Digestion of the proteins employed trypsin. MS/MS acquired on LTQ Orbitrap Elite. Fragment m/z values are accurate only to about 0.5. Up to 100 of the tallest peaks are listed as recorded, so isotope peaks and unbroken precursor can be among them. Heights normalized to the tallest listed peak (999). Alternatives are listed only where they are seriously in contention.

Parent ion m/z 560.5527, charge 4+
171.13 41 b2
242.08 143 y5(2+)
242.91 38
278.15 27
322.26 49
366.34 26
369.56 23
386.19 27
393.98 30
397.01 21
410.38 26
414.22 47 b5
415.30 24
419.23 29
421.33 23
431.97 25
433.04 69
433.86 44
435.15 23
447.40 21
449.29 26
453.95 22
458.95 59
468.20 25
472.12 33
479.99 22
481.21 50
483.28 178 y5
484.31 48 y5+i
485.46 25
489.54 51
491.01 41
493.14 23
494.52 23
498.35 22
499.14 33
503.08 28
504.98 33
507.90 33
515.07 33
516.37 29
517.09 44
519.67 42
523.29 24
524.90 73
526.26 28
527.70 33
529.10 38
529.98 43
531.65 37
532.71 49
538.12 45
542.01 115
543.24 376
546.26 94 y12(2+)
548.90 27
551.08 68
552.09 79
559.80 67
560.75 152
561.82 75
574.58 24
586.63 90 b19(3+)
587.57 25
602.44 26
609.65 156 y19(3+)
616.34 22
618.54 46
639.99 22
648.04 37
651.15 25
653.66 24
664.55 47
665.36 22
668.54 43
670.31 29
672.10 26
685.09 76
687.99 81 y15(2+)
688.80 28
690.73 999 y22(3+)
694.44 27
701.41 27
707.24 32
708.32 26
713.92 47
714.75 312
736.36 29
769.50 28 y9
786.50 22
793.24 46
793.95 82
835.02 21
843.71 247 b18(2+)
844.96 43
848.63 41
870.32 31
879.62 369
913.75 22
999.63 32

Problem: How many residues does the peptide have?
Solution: 24 residues in total.

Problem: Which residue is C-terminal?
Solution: P, that is, proline.

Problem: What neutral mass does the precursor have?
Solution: It is 2238.182 Da, since (m/z − 1.00728) × 4 gives that value.

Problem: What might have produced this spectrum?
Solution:
#1 VAGADLKPLPADHNATGGAPAAKP (prob. 99%)

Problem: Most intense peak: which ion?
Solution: m/z 690.73 is due to y22(3+), that is, the last 22 residues (GADLKPLPADHNATGGAPAAKP), charge 3+.